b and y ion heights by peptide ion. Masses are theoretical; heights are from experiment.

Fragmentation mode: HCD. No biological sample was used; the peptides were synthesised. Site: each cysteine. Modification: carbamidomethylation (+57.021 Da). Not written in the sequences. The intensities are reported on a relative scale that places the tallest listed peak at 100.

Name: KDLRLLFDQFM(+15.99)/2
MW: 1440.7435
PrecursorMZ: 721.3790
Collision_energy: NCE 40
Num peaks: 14
166.053 100 y1
244.129 4 b2
313.122 45 y2
357.213 3 b3
370.245 3 b6++
443.779 4 b7++
501.293 13 b8++
513.314 14 b4
565.322 3 b9++
626.398 8 b5
739.482 12 b6
886.551 20 b7
1001.578 60 b8
1129.636 14 b9

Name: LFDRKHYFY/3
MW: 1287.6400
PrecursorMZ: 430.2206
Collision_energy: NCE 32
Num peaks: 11
182.081 100 y1
329.150 48 y2
399.224 6 b6++
457.238 21 y6++
480.756 11 b7++
514.751 20 y7++
532.288 8 b4
554.290 6 b8++
588.285 75 y8++
660.383 9 b5
797.442 10 b6

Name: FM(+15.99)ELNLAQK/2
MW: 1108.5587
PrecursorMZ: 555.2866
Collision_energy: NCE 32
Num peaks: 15
147.113 22 y1
275.171 21 y2
295.111 31 b2
346.208 32 y3
424.154 21 b3
459.293 16 y4
481.752 10 y8++
537.238 4 b4
573.336 32 y5
651.281 6 b5
686.420 39 y6
764.365 6 b6
815.462 100 y7
835.402 2 b7
962.498 15 y8

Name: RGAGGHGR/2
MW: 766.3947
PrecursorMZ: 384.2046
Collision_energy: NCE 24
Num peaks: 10
175.119 63 y1
268.638 19 b6++
297.149 22 b7++
306.154 8 y7++
342.188 6 b4
399.210 9 b5
536.269 12 b6
554.279 22 y6
593.290 63 b7
611.301 100 y7

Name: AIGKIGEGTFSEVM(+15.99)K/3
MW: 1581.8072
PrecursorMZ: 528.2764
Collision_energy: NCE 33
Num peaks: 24
147.113 20 y1
185.128 53 b2
242.150 3 b3
294.148 52 y2
305.149 2 y5++
370.245 2 b4
378.683 13 y6++
393.217 38 y3
483.329 8 b5
522.259 25 y4
540.350 4 b6
607.292 7 y11++
609.291 100 y5
669.393 6 b7
671.340 8 y12++
699.850 97 y13++
726.414 13 b8
756.360 48 y6
827.462 16 b9
857.407 6 y7
914.429 18 y8
1043.471 6 y9
1100.493 35 y10
1213.577 19 y11

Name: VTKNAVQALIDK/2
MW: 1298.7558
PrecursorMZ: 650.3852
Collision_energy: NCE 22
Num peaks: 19
147.113 20 y1
201.123 16 b2
262.140 25 y2
329.218 17 b3
443.261 10 b4
550.327 100 y10++
559.345 7 y5
577.332 7 b11++
600.851 47 y11++
613.367 8 b6
687.404 21 y6
741.425 7 b7
786.472 9 y7
857.509 18 y8
925.547 7 b9
971.552 54 y9
1038.631 16 b10
1099.647 16 y10
1153.658 9 b11

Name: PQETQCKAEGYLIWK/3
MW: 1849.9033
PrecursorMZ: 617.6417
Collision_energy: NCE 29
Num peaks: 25
147.113 64 y1
226.119 72 b2
333.192 100 y2
355.161 34 b3
446.276 19 y3
456.209 11 b4
536.740 13 b9++
554.313 14 y9++
584.267 33 b5
634.329 12 y10++
646.782 16 b11++
703.324 41 b12++
722.424 8 y5
744.298 21 b6
748.882 35 y12++
759.867 19 b13++
779.445 43 y6
813.403 92 y13++
872.393 11 b7
877.433 77 y14++
908.488 36 y7
979.525 44 y8
1107.620 10 y9
1267.650 10 y10
1292.558 8 b11

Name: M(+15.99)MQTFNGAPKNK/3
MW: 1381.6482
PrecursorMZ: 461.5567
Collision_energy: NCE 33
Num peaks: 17
147.113 35 y1
243.655 18 y4++
261.156 31 y2
279.083 10 b2
389.251 8 y3
407.142 7 b3
438.240 6 y8++
486.303 94 y4
488.764 6 y9++
508.189 18 b4
552.793 5 y10++
557.341 5 y5
614.362 16 y6
618.314 4 y11++
728.405 16 y7
826.322 100 b7
875.473 11 y8

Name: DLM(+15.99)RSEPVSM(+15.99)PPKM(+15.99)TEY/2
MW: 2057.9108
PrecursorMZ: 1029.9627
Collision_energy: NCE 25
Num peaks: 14
559.207 4 y4
748.329 27 b6
784.355 6 y6
824.381 8 b14++
874.904 15 b15++
881.407 100 y7
915.907 5 y15++
939.426 33 b16++
944.451 23 b8
972.449 32 y16++
1031.483 9 b9
1115.475 16 y9
1178.518 59 b10
1311.596 11 y11

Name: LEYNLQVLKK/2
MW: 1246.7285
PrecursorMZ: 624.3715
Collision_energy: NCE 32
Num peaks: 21
147.113 25 y1
243.134 100 b2
275.208 27 y2
364.755 1 y6++
388.292 22 y3
406.197 6 b3
421.777 6 y7++
487.360 18 y4
503.308 50 y8++
520.240 9 b4
551.319 2 b9++
567.830 19 y9++
615.419 20 y5
633.324 5 b5
728.503 24 y6
761.383 2 b6
842.546 33 y7
860.451 6 b7
973.535 1 b8
1005.609 69 y8
1134.652 15 y9